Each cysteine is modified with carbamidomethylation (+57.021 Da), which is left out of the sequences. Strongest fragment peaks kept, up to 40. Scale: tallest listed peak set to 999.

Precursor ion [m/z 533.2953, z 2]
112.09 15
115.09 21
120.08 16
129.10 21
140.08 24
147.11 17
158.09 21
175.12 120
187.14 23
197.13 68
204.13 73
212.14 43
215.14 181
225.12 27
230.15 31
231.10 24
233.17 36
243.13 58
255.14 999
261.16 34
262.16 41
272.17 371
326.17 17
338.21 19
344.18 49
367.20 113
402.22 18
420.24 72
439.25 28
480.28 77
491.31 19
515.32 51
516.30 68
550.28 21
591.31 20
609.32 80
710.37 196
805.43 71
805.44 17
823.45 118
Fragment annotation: 129.10: y1-H2O; 147.11: y1; 204.13: y2; 215.14: a2; 225.12: b2-H2O; 243.13: b2; 326.17: internal LTE-H2O; 338.21: b3-H2O; 344.18: internal LTE; 367.20: y3; 439.25: b4-H2O; 480.28: y4; 591.31: y5-H2O; 609.32: y5; 710.37: y6; 805.44: y7-H2O; 823.45: y7
Peptide candidates: {"ELLTELYGK": "99%"}
Modified residues: none
Formula: C49H80N10O16
Theoretical neutral mass: 1064.5754 Da
Precursor mass error: +0.6 ppm
Matched intensity: 33%
Backbone bonds with an ion: 7 of 8
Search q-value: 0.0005
Observed mass: 1064.576 Da

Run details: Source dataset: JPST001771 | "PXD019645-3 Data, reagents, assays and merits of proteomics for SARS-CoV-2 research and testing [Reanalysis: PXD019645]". Sample details: material: cells. Digestion was done with trypsin. Spectra from Orbitrap Fusion Lumos.